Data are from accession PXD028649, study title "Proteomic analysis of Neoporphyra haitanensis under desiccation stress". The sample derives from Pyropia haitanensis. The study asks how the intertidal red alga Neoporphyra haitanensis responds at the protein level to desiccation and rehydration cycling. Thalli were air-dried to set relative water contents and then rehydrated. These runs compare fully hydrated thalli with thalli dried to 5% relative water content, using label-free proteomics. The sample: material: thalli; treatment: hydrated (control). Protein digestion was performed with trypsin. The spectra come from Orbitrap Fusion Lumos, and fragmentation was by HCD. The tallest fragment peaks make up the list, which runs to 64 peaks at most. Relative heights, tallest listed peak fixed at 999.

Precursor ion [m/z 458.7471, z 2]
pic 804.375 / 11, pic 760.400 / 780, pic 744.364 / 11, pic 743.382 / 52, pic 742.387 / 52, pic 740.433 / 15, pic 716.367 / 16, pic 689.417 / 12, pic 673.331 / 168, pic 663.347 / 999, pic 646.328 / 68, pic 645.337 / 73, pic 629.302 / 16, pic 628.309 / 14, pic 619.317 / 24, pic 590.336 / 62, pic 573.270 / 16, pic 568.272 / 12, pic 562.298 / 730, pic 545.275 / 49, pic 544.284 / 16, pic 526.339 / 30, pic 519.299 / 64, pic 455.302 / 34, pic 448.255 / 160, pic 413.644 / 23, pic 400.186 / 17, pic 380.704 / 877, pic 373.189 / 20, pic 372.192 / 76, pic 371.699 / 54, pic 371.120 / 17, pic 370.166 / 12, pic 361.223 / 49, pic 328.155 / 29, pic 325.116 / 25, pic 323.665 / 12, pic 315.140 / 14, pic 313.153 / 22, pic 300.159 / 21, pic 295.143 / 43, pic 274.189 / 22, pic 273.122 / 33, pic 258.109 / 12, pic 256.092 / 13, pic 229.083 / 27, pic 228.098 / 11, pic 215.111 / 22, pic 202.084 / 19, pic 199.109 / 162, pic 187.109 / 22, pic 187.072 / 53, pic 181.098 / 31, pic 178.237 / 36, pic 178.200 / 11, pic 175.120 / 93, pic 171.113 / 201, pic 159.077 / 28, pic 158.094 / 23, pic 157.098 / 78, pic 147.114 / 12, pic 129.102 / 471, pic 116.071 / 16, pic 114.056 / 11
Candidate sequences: {"GVPTNSSVR": "high"}
Elemental formula: C37H65N13O14; Matched intensity: 82%; Backbone bonds with an ion: 7 of 8; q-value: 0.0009; Residues whose order the peaks leave open: G1-V2
Fragment annotation:
mz,ion
663.347,y6
380.704,y7²⁺
760.400,y7
562.298,y5
129.102,a2
171.113,int PT-CO
199.109,int PT
448.255,y4
175.120,y1
157.098,b2
372.192,y7-NH3²⁺
645.337,y6-H2O
371.699,y7-H2O²⁺
545.275,y5-NH3
361.223,y3
295.143,int PTN-H2O
181.098,int PT-H2O
158.094,y1-NH3
187.109,int SV
313.153,int PTN
274.189,y2
202.084,int NS
400.186,int PTNS
544.284,y5-H2O
323.665,y6-NH3²⁺